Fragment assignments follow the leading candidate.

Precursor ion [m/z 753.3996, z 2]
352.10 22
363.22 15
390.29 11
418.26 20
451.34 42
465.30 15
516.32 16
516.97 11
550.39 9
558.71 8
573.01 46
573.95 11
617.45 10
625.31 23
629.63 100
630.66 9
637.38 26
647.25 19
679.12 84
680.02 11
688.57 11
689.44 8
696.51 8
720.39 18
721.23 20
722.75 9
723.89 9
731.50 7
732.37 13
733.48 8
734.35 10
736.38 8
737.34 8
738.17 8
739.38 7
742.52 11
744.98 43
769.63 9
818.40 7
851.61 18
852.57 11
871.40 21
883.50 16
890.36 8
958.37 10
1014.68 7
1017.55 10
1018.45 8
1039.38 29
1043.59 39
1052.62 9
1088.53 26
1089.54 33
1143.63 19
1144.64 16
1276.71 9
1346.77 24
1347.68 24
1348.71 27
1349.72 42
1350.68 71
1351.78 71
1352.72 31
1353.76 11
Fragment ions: 363.22 = y3 | 818.40 = y6 | 1017.55 = y8 | 1088.53 = y9 | 418.26 = b1 | 617.45 = b3 | 688.57 = b4 | 851.61 = b5 | 1014.68 = b6 | 1143.63 = b7 | 637.38 = y5-H2O | 871.40 = y7-H2O | 390.29 = a1 | 852.57 = b5 13C | 1018.45 = y8 13C | 1144.64 = b7 13C
Interpretation: [+304.2071]-LAQAYYESTR (confidence 90%)
Chemical formula: C61[13C]7H105N15[15N]2O21
Mass error: -0.0 ppm
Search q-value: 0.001
Protein: Filaggrin (FLG, P20930)
Location: 81-90
Neutral mass: 1504.785 Da
Order taken from the database: S8-R10

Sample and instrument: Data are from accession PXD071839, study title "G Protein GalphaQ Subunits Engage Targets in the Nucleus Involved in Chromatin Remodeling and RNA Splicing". The sample originates from Homo sapiens. Sample conditions: strain: HEK293A; material: cells; extract: streptavidin pulldown of biotinylated proteins; multiplexed conditions: Galphaq(Q209L)-TurboID, Galphaq(wild type)-TurboID, TurboID-CaaX control. The protease used was trypsin. MS/MS on Orbitrap Fusion, fragmentation by CID. Fragment masses are of low resolution, good to about 0.5 m/z.